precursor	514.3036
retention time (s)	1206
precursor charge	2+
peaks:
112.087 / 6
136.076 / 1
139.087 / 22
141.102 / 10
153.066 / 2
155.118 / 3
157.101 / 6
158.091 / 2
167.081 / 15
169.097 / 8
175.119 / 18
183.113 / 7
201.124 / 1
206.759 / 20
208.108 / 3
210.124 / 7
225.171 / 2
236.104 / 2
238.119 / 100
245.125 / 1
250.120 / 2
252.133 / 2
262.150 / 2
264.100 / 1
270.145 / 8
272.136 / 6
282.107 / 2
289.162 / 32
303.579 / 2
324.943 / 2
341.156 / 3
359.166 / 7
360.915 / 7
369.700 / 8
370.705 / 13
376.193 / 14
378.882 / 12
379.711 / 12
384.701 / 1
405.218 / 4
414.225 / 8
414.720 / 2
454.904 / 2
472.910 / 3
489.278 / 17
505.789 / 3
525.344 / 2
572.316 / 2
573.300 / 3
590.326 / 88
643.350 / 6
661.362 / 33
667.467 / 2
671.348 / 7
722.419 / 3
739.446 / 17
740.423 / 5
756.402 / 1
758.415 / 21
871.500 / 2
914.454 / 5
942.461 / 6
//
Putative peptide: RLLAAVDNR
ID confidence: 98%
Calculated mass: 1026.5934 Da
Error: -0.8 ppm
Intensity explained: 23%
Protein match: Large ribosomal subunit protein uL5 (rpl5, Q8U012)
Order not fixed by the main ion series: L3-A5, V6-D7
Fragment matches: 112.087 = R-NH3 immonium | 158.091 = y1-NH3 | 175.119 = y1 | 252.133 = y4++ | 272.136 = y2-NH3 | 289.162 = y2 | 370.705 = y7-H2O++ | 379.711 = y7++ | 505.789 = precursor-NH3++ | 722.419 = b7-NH3 | 739.446 = b7 | 758.415 = y7 | 871.500 = y8

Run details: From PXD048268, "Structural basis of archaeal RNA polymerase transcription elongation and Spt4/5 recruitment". Sample species: Pyrococcus furiosus. His-tag pulldown on MagneHis beads from lysed cells, acetone precipitation, SDS-PAGE with 23 gel slices, in-gel trypsin digestion, C18 nanoLC, Q Exactive HF DDA Top30; Mascot-merged results per lane. Experimental condition: strain: HisOnly; material: His-tag affinity eluate from cell lysate; genotype: plasmid expressing 6xHis-tag only; treatment: pulldown bait: His-tag only (control); time: 12 hours growth; medium: half-strength SME with yeast extract, peptone, pyruvate; setting: 95 °C, anaerobic. The protease used was trypsin. MS instrument: Q Exactive HF.